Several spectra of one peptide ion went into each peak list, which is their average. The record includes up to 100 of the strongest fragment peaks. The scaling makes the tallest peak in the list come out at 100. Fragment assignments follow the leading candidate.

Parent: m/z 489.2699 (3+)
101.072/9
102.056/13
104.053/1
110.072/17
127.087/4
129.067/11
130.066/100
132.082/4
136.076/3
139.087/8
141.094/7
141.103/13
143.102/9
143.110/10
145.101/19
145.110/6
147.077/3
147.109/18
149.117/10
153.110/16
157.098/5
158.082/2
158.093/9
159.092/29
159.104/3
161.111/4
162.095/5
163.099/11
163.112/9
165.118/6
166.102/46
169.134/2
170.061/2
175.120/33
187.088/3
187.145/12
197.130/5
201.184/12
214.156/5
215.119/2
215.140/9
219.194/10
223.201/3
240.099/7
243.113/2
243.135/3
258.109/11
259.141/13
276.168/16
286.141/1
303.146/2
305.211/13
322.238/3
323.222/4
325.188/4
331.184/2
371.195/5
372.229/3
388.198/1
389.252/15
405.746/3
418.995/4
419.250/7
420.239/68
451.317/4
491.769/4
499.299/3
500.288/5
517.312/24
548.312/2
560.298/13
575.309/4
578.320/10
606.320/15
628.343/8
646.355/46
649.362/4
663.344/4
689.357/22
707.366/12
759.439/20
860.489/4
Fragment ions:
* 175.120 = y1 +R
* 276.168 = y2 +T
* 389.252 = y3 +I
* 517.312 = y4 +Q
* 646.355 = y5 +E
* 759.439 = y6 +I
* 860.489 = y7 +T
* 420.239 = b1 +(+304.21)-D
* 606.320 = b2 +W
* 707.366 = b3 +T
* 158.093 = y1-17
* 259.141 = y2-17
* 372.229 = y3-17
* 499.299 = y4-18
* 500.288 = y4-17
* 628.343 = y5-18
* 689.357 = b3-18
* 371.195 = internal IEQ
* 101.072 = imm Q
* 102.056 = imm E
* 159.092 = imm W
* 305.211 = intact tag
Best match: (+304.21)-DWTIEQITR
Conf.: 0.99
Modifications: an iTRAQ 8-plex tag on the N-terminus | Molecular formula: C58[13C]7H104N17[15N]O20 | Calculated monoisotopic mass: 1464.7879 Da | Explained intensity: 43% | Source protein: Tryptophanase (tnaA, P0A853) | Position in protein: 247-255 | Protein's organism: Escherichia coli | Order not fixed by the main ion series: none

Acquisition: Species sampled: Escherichia coli. Precursors were fragmented using HCD.